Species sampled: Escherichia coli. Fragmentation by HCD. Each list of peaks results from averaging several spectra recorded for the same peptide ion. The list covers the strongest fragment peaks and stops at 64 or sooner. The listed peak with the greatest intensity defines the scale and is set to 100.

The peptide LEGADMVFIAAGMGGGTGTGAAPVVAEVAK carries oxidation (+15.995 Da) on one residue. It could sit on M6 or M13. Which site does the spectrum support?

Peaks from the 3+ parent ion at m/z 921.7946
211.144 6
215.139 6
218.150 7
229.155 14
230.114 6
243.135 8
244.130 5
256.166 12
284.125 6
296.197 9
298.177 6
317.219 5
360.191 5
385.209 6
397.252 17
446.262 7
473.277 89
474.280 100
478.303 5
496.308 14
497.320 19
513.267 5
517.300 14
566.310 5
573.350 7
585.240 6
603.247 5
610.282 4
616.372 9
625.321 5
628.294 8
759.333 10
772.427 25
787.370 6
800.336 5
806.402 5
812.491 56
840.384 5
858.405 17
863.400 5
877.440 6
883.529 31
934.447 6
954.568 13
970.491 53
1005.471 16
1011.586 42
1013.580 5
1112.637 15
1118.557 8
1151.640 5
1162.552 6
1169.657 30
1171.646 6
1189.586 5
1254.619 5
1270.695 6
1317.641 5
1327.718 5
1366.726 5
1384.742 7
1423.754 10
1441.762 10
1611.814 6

There is a fit between b8+ at 863.400 and b11+ at 1118.557 and M13, and none between b8+ at 863.400 and b11+ at 1118.557 and M6. Site: M13. Peptide: LEGADMVFIAAGM(+15.99)GGGTGTGAAPVVAEVAK.

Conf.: good
Fragment assignments: y2+ +AK 218.150 | y3+ +V 317.219 | y4+ +E 446.262 | y5+ +A 517.300 | y6+ +V 616.372 | y8+ +PV 812.491 | y9+ +A 883.529 | y10+ +A 954.568 | y11+ +G 1011.586 | y12+ +T 1112.637 | y13+ +G 1169.657 | y14+ +T 1270.695 | y15+ +G 1327.718 | y16+ +G 1384.742 | y17+ +G 1441.762 | b2+ +LE 243.135 | b8+ 863.400 | b11+ +IAA 1118.557 | y13-H2O+ 1151.640 | y16-H2O+ 1366.726 | y17-H2O+ 1423.754 | a2+ 215.139 | internal TGA 230.114 | internal IAA 256.166 | internal PVV 296.197